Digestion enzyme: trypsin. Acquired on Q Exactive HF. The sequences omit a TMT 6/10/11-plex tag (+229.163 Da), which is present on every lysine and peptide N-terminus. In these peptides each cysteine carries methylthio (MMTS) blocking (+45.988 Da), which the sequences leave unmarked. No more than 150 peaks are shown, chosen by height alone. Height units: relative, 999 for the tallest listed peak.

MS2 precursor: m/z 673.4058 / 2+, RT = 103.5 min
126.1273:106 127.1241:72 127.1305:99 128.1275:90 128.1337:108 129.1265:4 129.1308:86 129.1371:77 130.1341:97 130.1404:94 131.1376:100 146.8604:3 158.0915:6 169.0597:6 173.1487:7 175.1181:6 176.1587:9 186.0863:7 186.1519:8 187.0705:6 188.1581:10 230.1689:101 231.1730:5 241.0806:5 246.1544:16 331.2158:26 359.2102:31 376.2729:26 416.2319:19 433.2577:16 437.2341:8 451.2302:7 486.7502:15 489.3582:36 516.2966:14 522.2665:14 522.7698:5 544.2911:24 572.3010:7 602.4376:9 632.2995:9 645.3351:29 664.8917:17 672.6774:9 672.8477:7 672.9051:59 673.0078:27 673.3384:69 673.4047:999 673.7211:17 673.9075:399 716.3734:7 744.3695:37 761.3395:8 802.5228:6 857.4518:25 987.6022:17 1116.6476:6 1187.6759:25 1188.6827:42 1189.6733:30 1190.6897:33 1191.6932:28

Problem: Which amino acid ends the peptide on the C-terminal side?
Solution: K, lysine.

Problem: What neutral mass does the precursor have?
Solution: 1344.797 Da, from (m/z − 1.00728) × 2.

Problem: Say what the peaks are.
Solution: 673.4047 = parent++, 673.9075 = parent++ 13C, 128.1337 = reporter, 126.1273 = reporter, 230.1689 = tag ion, 131.1376 = reporter, 127.1305 = reporter, 130.1341 = reporter, 130.1404 = reporter, 128.1275 = reporter, 129.1308 = reporter, 129.1371 = reporter, 127.1241 = reporter, 744.3695 = b5, 489.3582 = y2, 359.2102 = b1, 331.2158 = a1, 376.2729 = y1, 857.4518 = b6, 544.2911 = b3, 416.2319 = b2, 987.6022 = y7, 664.8917 = parent-NH3++, 516.2966 = a3, 602.4376 = y3, 716.3734 = a5, 186.0863 = internal GQ, 158.0915 = internal GQ-CO, 802.5228 = y5, 231.1730 = tag ion 13C, 129.1265 = reporter

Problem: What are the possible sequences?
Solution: EGQEAILK (near certain)

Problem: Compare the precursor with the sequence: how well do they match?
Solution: We calculate m/z 673.4082, so the error is -3.6 ppm.

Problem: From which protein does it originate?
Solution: m7GpppX diphosphatase (Dcps, Q9DAR7, Mus musculus), residues 246 to 253; the same sequence is also encoded elsewhere (other genes: 2).